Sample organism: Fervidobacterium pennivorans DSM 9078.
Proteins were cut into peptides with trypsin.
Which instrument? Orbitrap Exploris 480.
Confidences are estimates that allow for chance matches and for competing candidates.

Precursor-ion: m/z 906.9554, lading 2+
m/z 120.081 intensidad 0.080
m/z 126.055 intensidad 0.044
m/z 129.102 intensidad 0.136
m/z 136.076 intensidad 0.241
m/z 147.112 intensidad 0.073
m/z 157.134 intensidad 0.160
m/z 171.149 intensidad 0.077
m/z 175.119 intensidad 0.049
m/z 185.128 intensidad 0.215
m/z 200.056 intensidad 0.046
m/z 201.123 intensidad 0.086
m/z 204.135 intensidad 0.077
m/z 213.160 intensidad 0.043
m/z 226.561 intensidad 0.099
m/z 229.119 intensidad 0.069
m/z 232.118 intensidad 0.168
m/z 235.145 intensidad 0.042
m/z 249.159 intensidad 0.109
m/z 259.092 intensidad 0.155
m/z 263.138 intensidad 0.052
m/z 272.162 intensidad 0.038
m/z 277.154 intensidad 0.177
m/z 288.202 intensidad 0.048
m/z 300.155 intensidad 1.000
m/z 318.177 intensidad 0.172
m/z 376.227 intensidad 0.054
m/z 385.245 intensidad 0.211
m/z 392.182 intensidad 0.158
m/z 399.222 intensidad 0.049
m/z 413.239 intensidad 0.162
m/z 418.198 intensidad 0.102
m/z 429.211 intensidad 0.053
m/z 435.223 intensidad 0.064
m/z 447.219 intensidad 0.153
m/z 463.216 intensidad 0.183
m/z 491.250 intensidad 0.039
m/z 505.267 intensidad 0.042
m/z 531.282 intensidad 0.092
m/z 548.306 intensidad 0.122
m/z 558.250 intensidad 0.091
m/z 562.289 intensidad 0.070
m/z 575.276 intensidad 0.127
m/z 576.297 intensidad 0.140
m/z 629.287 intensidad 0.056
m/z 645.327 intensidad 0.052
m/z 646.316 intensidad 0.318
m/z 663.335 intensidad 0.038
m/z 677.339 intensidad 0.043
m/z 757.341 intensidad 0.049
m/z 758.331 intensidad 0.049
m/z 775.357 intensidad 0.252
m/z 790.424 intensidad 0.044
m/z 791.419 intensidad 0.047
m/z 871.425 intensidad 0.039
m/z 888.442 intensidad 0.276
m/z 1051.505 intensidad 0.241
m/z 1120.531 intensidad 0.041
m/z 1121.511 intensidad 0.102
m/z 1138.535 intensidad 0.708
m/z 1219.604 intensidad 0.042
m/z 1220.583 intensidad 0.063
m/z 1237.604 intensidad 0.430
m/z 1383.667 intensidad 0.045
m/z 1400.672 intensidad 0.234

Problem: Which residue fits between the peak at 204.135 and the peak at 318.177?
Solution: Peak-to-peak difference 114.042; matches asparagine (N), residue mass 114.043.

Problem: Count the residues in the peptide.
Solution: It has 16 residues.

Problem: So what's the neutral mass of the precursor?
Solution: Multiplying (m/z − 1.00728) by 2 gives a neutral mass of 1811.896 Da.

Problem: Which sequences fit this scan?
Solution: LADLYVSYLEAQENGK
Chance of being right: 99%

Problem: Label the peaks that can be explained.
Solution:
| m/z | ion |
|---|---|
| 129.102 | y1-H2O |
| 136.076 | Imm-Y |
| 147.112 | y1 |
| 157.134 | a2 |
| 185.128 | b2 |
| 201.123 | internal-DL-CO |
| 204.135 | y2 |
| 229.119 | internal-DL |
| 235.145 | internal-YV-CO |
| 249.159 | internal-LY-CO |
| 263.138 | internal-YV |
| 272.162 | a3 |
| 277.154 | internal-LY |
| 300.155 | b3 |
| 318.177 | y3 |
| 385.245 | a4 |
| 392.182 | internal-DLY |
| 413.239 | b4 |
| 429.211 | y4-H2O |
| 447.219 | y4 |
| 463.216 | internal-ADLY |
| 491.250 | internal-DLYV |
| 548.306 | a5 |
| 558.250 | y5-NH3 |
| 575.276 | y5 |
| 576.297 | b5 |
| 629.287 | y6-NH3 |
| 646.316 | y6 |
| 757.341 | y7-H2O |
| 758.331 | y7-NH3 |
| 775.357 | y7 |
| 888.442 | y8 |
| 1051.505 | y9 |
| 1120.531 | y10-H2O |
| 1121.511 | y10-NH3 |
| 1138.535 | y10 |
| 1219.604 | y11-H2O |
| 1220.583 | y11-NH3 |
| 1237.604 | y11 |
| 1400.672 | y12 |